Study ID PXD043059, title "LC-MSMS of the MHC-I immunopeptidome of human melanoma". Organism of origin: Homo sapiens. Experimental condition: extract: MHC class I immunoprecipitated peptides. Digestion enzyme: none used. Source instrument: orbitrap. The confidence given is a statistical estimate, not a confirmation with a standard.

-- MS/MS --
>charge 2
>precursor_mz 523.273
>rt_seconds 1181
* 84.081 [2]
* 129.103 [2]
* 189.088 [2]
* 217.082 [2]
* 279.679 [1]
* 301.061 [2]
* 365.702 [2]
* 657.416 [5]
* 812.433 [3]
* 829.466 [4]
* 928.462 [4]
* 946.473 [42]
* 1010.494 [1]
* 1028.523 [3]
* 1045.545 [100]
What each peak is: y5 at 657.42, y7 +GD at 829.47, b2 +SE at 217.08, b8 at 928.46, y7-NH3 at 812.43, a2 at 189.09, precursor at 1045.55
Proposed peptide: SEGDRVQRV
ID confidence: probable
Other possibilities: n/a
PTMs: none | Theoretical neutral mass: 1044.5312 Da | Bonds covered: 3 of 8 | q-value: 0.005 | Taxon: Homo sapiens | Observed mass: 1044.531 Da | Residues the ladder does not order: S1-E2, G3-D4, R5-R8